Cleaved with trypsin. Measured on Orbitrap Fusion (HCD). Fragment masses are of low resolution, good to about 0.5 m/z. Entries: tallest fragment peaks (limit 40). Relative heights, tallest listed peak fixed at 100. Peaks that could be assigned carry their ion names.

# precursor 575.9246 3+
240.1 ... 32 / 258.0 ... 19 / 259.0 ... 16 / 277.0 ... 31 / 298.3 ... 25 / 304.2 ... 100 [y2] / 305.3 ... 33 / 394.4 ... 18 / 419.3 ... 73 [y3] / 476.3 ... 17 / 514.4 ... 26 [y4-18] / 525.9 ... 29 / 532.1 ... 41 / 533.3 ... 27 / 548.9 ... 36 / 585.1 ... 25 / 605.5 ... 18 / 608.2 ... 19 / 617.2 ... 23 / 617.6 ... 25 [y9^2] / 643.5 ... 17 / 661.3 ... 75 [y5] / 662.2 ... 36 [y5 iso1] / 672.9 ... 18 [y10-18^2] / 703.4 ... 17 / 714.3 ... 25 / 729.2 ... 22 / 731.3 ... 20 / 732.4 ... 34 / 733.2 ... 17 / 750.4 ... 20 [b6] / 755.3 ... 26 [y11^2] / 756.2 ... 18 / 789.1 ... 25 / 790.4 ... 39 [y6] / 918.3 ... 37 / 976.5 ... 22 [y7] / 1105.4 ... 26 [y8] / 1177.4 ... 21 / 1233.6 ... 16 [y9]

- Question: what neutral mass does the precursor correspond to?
  The value is 1724.752 Da, the product of (m/z − 1.00728) and 3.

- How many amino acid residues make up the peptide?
  Length: 13 residues.

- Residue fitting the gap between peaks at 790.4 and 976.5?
  Peak-to-peak difference 186.1; matches tryptophan (W), residue mass 186.1.

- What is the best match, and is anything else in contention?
  ESFEKEWEELDER (prob. 99%)

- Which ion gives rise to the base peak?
  The peak at m/z 304.2 is assigned to y2, which represents the last 2 residues (ER), charge 1+.

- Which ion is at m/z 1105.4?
  m/z 1105.4 is assigned as y8, that is, the last 8 residues (EWEELDER), charge 1+.

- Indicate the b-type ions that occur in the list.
  b6.